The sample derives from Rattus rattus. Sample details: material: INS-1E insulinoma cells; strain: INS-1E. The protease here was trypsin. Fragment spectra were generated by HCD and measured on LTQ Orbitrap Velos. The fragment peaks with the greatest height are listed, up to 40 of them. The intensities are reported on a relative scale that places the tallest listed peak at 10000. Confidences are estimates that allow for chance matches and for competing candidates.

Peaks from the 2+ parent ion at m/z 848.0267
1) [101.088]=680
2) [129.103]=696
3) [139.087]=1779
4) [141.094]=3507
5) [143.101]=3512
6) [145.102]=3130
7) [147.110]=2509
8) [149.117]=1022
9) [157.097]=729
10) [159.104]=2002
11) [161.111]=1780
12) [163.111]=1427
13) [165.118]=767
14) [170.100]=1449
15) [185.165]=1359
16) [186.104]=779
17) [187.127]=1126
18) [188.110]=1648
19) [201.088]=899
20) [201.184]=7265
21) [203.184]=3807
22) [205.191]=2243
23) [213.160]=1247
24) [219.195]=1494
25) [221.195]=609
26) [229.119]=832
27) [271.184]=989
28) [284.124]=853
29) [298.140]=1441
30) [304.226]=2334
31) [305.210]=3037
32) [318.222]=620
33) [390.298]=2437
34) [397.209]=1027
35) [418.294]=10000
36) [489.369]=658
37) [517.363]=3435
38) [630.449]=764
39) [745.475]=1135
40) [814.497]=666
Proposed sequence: (itraq8)-IVLDSVK(itraq8)LEA
Est. probability: 0.90
Competing matches: -
Formula: C63[13C]14H135N17[15N]2O22
Share of listed intensity explained: 30%
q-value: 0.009
Neutral mass: 1694.039 Da
Stretches of unproven order: S5-A10
Peaks accounted for: 201.09 (y2-H2O), 305.21 (cleaved tag), 390.30 (a1), 418.29 (b1), 489.37 (a2), 517.36 (b2), 630.45 (b3), 745.48 (b4), 814.50 (b5-H2O)